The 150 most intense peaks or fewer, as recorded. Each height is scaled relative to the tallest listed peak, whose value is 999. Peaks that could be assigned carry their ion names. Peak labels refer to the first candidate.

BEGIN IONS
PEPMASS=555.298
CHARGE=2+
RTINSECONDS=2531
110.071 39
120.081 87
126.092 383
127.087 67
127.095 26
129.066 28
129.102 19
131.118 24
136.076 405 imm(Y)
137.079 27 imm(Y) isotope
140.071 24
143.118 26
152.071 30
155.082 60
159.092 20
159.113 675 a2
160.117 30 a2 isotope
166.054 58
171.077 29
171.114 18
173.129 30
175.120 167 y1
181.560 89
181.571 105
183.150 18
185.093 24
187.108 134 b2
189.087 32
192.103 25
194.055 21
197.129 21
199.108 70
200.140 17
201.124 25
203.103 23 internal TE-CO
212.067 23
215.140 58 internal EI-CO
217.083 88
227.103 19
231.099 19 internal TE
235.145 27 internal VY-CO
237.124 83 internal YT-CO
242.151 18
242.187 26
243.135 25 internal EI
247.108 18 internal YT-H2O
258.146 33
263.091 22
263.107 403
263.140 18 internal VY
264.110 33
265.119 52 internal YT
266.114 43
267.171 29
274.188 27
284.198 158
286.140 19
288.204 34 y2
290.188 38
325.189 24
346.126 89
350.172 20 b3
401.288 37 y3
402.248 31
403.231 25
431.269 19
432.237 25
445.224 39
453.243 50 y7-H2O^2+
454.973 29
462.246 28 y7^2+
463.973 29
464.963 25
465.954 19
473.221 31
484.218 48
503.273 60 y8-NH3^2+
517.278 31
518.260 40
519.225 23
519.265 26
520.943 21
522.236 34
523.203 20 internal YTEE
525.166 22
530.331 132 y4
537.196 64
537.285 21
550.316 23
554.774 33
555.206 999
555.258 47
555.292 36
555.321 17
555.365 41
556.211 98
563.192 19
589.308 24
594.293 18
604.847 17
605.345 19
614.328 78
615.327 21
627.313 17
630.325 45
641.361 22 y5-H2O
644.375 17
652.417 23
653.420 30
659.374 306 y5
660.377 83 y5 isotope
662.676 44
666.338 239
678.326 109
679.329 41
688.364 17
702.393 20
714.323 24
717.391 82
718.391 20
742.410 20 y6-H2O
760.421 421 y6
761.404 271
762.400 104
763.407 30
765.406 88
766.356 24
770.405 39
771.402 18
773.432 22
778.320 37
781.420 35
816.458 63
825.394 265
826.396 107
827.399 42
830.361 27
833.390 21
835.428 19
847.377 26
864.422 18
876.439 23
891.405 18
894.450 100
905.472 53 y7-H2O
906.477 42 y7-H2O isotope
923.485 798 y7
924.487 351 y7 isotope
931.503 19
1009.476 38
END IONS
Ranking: {"SVYTEEIIR": "confident, 99%"}
Mods: none; Chemical formula: C49H80N12O17; Calculated mass: 1108.5764 Da; Explained intensity: 38%; Backbone bonds with an ion: 7 of 8; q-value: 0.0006; Protein: Translation initiation factor eIF2 assembly protein (CDC123, Q05791); Taxon: Saccharomyces cerevisiae; Observed mass: 1108.581 Da

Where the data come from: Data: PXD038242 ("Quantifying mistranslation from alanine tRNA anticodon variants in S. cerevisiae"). In terms of species, the sample is from Saccharomyces cerevisiae. Experimental condition: material: cells; medium: medium lacking leucine and uracil. The digest was prepared with trypsin. The peptide ions were fragmented by HCD; the mass spectrometer was Orbitrap Eclipse.